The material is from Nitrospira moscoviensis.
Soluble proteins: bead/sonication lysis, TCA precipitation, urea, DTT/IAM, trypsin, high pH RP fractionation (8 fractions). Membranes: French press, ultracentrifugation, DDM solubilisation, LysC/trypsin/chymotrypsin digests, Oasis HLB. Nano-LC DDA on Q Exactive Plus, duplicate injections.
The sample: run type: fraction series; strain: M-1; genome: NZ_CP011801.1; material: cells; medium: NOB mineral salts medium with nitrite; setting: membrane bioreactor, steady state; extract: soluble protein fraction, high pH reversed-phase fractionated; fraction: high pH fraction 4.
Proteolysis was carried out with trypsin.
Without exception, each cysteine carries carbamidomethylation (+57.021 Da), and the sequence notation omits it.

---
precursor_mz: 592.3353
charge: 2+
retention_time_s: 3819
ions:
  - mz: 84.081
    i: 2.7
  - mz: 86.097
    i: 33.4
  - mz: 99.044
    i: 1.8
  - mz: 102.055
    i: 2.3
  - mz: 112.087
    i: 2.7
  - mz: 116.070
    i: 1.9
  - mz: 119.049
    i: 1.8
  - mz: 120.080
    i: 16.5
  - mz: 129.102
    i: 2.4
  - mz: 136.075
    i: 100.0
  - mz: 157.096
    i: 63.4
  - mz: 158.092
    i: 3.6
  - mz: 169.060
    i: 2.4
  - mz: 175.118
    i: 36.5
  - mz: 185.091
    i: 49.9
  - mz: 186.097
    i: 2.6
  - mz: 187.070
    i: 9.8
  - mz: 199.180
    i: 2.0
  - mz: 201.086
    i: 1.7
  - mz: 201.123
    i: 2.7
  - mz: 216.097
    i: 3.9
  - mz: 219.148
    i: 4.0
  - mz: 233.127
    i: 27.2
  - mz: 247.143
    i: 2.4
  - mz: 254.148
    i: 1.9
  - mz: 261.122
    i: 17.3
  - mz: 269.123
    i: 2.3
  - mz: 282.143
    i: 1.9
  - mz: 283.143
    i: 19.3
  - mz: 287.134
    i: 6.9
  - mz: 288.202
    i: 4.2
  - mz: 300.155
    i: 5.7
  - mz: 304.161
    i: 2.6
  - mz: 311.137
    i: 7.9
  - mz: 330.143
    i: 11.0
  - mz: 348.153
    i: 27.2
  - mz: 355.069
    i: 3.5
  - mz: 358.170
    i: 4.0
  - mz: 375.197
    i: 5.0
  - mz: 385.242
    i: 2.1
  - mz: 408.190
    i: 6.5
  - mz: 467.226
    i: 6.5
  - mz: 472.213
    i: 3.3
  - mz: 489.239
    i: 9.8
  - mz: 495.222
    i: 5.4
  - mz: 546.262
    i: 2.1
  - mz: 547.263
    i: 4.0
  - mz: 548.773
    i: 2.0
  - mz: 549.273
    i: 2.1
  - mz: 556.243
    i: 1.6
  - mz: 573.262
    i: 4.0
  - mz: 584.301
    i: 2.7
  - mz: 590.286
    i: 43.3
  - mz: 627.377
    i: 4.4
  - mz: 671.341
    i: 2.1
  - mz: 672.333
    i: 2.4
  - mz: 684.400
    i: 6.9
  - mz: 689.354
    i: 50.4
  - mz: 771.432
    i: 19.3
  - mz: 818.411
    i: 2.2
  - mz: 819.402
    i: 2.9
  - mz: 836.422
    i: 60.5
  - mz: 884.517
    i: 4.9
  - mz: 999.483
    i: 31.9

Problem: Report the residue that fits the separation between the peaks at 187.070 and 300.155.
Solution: The peaks are 113.085 apart, matching leucine or isoleucine (L/I) with residue mass 113.084.

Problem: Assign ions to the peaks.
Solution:
- 175.12: y1
- 288.20: y2
- 627.38: y5
- 684.40: y6
- 771.43: y7
- 884.52: y8
- 187.07: b2
- 300.16: b3
- 158.09: y1-NH3
- 169.06: b2-H2O
- 282.14: b3-H2O
- 102.06: a1
- 86.10: immonium L/I
- 112.09: immonium R-NH3

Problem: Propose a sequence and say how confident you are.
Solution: EGLISGPIELR - firm

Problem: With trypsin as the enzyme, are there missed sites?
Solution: Missed sites: 0.

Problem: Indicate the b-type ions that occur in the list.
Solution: b2 and b3.

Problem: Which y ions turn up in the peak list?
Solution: y1, y2, y5, y6, y7 and y8.